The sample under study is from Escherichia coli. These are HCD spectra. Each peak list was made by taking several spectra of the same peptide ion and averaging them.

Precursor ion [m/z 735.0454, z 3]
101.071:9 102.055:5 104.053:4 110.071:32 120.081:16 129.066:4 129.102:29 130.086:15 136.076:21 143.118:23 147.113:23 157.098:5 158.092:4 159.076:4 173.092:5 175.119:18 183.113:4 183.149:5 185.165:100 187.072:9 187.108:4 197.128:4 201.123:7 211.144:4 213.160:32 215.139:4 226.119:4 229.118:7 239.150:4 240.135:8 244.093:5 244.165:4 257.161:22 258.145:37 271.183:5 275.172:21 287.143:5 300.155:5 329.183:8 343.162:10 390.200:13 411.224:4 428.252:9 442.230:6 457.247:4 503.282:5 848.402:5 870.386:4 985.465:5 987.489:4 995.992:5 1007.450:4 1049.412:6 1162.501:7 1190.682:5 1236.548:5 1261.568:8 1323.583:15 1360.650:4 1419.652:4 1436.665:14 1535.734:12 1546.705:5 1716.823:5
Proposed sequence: IVGIDAVVLSTQHSEEIDQK plus a sodium ion in place of a proton (+21.982 Da), site not determined [99%]
Source protein: S-adenosylmethionine synthase (metK, P0A817); Taxon: Escherichia coli
Annotated peaks: [(101.071, "Q immonium"), (102.055, "E immonium"), (110.071, "H immonium"), (129.102, "y(1)-18"), (130.086, "y(1)-17"), (147.113, "y(1)"), (157.098, "int(VG)"), (159.076, "int(DA-28)"), (183.113, "int(LS-18)"), (185.165, "a(2)"), (187.072, "int(DA)"), (201.123, "int(LS)"), (213.160, "b(2)"), (229.118, "int(ID)"), (244.093, "int(DQ)"), (257.161, "y(2)-18"), (258.145, "y(2)-17"), (275.172, "y(2)"), (300.155, "int(IDA)"), (390.200, "y(3)"), (503.282, "y(4)"), (870.386, "y(7)"), (995.992, "y(18)^2+"), (1007.450, "y(8)"), (1236.548, "y(10)"), (1323.583, "y(11)"), (1436.665, "y(12)"), (1535.734, "y(13)")]